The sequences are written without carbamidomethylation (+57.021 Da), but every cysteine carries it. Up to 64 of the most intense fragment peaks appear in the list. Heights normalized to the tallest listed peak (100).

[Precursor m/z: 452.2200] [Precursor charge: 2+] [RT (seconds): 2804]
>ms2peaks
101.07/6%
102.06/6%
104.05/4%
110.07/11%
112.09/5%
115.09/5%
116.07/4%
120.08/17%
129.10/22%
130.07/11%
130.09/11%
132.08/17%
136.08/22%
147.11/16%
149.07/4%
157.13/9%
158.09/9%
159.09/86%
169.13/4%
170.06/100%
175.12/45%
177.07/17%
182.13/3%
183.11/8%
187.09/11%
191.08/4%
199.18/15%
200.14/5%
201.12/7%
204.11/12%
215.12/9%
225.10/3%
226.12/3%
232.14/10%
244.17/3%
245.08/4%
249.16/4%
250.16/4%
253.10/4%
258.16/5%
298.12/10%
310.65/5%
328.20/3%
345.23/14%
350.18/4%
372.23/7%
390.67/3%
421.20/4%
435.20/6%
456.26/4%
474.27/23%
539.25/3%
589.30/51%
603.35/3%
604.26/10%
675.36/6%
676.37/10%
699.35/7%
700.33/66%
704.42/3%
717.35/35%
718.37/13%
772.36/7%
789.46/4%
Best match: WQDELGR - very strong, 99%
Cleavages seen: 6 of 6
Protein match: Ribosomal protein L3 (RpL3, Q5UAT8)
Species: Bombyx mori
Observed mass: 902.425 Da
Marked peaks: 159.09 [W immonium]; 700.33 [y6-NH3]; 589.30 [y5]; 175.12 [y1]; 717.35 [y6]; 474.27 [y4]; 345.23 [y3]; 232.14 [y2]; 298.12 [b2-NH3]; 158.09 [y1-NH3]; 215.12 [y2-NH3]; 699.35 [y6-H2O]; 102.06 [E immonium]; 101.07 [Q immonium]; 112.09 [R-NH3 immonium]; 456.26 [y4-H2O]; 350.18 [y6-H2O++]; 245.08 [internal-DE]; 328.20 [y3-NH3]

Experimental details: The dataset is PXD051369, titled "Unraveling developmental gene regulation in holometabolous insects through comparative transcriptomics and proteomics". Taxonomy: Bombyx mori. Conditions of this sample: material: whole animal; time: pupa, day 3 post-pupation; stage: pupa. The peptides result from digestion with trypsin. MS2 spectra: HCD, acquired on Orbitrap Exploris 480.